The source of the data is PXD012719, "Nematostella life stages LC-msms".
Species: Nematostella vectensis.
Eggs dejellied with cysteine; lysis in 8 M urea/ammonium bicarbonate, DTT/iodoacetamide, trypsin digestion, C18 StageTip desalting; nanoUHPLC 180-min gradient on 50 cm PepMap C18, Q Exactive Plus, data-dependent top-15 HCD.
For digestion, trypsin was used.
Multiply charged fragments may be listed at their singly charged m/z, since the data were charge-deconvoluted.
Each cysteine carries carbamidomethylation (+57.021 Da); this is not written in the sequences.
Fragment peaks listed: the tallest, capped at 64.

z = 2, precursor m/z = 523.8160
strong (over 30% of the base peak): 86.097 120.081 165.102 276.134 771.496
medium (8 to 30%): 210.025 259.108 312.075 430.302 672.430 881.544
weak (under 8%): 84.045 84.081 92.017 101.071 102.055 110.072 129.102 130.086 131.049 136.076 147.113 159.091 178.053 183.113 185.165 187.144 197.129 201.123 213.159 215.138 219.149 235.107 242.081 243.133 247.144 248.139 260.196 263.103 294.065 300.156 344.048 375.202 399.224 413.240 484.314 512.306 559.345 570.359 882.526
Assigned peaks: 84.05 = imm E-H2O, 84.08 = imm K-NH3, 86.10 = imm L/I, 101.07 = imm Q, 102.06 = imm E, 120.08 = imm F, 129.10 = y1-H2O, 130.09 = y1-NH3, 147.11 = y1, 185.17 = internal VL-CO, 213.16 = internal VL, 215.14 = internal LE-CO, 243.13 = internal LE, 248.14 = a2, 259.11 = b2-NH3, 260.20 = y2, 276.13 = b2, 300.16 = internal LEG, 375.20 = b3, 399.22 = internal VLEG, 413.24 = internal LEGL, 430.30 = y4, 559.35 = y5, 672.43 = y6, 771.50 = y7, 881.54 = y8-H2O
Possible sequences:
#1 FQVLEGLIK - 99%
Modified residues: none
Molecular formula: C50H83N11O13
Calculated monoisotopic mass: 1045.6172 Da
Cleavages seen: 6 of 8
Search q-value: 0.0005
Protein: EGF-like domain-containing protein (NEMVEDRAFT_v1g213913, A7SKZ9)
Species: Nematostella vectensis
Precursor neutral mass: 1045.617 Da
Order taken from the database: F1-Q2, G6-L7